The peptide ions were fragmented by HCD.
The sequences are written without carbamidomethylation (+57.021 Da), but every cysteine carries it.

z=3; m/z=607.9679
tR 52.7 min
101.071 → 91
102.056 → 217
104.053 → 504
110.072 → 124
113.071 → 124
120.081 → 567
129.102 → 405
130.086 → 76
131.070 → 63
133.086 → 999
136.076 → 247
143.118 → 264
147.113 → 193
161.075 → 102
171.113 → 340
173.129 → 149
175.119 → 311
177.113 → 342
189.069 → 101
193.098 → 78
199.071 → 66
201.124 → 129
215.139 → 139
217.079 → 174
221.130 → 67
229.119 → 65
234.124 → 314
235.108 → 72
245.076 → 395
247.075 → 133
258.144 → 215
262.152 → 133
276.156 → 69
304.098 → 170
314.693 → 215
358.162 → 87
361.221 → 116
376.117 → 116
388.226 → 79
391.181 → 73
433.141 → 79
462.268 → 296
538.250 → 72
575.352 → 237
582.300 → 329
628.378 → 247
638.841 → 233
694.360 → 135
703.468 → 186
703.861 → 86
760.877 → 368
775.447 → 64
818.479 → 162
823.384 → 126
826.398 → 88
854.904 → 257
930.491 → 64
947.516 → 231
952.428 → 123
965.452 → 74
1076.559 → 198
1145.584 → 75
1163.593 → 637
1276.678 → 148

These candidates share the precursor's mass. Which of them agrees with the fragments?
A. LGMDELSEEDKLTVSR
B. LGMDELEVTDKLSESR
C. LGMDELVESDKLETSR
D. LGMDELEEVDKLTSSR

A (LGMDELSEEDKLTVSR). Matched b and y ions by option: 16 for A, 10 for B, 10 for C and 10 for D.

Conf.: confident
Assignments:
* 102.056 = immonium E
* 104.053 = immonium M
* 143.118 = a2
* 161.075 = int. GM-CO
* 171.113 = b2
* 173.129 = int. LS-CO
* 175.119 = y1
* 189.069 = int. GM
* 201.124 = int. LS
* 215.139 = int. LT
* 245.076 = int. DE
* 247.075 = int. MD
* 262.152 = y2
* 304.098 = int. GMD
* 358.162 = int. DEL
* 361.221 = y3
* 376.117 = int. MDE
* 433.141 = int. GMDE
* 462.268 = y4
* 575.352 = y5
* 582.300 = y10^2
* 638.841 = y11^2
* 694.360 = y12-H2O^2
* 760.877 = y13^2
* 818.479 = y7
* 826.398 = y14^2
* 854.904 = y15^2
* 930.491 = y8-NH3
* 947.516 = y8
* 1076.559 = y9
* 1145.584 = y10-H2O
* 1163.593 = y10
* 1276.678 = y11